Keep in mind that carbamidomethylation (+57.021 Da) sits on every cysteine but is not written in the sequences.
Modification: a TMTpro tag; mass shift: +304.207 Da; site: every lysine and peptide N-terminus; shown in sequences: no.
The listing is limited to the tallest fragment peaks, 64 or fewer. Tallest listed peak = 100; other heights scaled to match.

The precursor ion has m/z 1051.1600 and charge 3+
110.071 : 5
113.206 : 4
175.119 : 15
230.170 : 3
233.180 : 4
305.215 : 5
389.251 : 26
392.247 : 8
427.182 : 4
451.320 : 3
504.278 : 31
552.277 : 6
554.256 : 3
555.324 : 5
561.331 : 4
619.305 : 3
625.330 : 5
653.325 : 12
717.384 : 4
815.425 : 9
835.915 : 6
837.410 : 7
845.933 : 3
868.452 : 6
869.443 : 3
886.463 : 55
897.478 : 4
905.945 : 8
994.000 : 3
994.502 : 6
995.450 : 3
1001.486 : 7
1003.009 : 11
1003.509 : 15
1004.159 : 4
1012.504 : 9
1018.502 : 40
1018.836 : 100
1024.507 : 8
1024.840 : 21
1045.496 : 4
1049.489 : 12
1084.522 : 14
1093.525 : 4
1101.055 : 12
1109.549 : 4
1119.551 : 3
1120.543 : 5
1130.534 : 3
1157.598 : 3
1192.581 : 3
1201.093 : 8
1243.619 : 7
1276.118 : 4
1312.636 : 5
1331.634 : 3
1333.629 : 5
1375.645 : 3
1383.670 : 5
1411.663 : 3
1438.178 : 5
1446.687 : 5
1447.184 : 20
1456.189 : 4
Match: SCTPSPDQISHRAS[+79.9663]LEDAPVDDLTR
ID confidence: confident, 99%
Mods: phosphorylation on S14; Elemental formula: C121[13C]7H209N36[15N]2O50PS; Mass error: -1.0 ppm; Backbone bonds with an ion: 15 of 24; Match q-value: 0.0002; Neutral mass: 3150.458 Da; Order taken from the database: P4-S5, P6-D7, Q8-R12, A13-S14, P19-V20, L23-T24
Peaks accounted for: 1018.84 precursor-H3PO4 3+ isotope | 886.46 y8 | 1018.50 precursor-H3PO4 3+ | 504.28 y4 | 389.25 y3 | 1003.51 y18-H3PO4 2+ isotope | 175.12 y1 | 1084.52 b17-H3PO4 2+ | 653.33 b3 | 1049.49 b7 | 1003.01 y18-H3PO4 2+ | 815.43 y7 | 392.25 b1 | 905.95 b14-H3PO4 2+ | 1201.09 y22-H3PO4 2+ | 1243.62 y11 | 837.41 b5 | 1001.49 y9 | 868.45 y8-H2O | 552.28 b2 | 835.92 b12 2+ | 110.07 Imm-H | 1383.67 y13-H3PO4 | 1312.64 y12-H3PO4 | 305.22 whole tag | 625.33 a3 | 427.18 internal PVDD | 619.31 y5 | 869.44 y8-NH3 | 1130.53 y10 | 1331.63 y24-H3PO4 2+

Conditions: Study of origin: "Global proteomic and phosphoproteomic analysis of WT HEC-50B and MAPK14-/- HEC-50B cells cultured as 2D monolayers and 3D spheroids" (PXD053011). Sample organism: Homo sapiens. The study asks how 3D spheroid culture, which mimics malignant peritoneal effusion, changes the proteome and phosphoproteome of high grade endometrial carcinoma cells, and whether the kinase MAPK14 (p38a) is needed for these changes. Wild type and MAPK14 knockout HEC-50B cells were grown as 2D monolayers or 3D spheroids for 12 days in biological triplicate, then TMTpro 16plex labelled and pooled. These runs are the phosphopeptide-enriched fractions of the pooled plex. The sample: strain: HEC-50B; material: cells; time: 12 days culture; extract: phosphopeptides (Fe-NTA enrichment); mixed conditions: wild type and MAPK14 knockout, 2D monolayer and 3D spheroid; fraction: 4. Digestion enzyme: trypsin. Mass spectrometer Orbitrap Exploris 480, fragmentation HCD.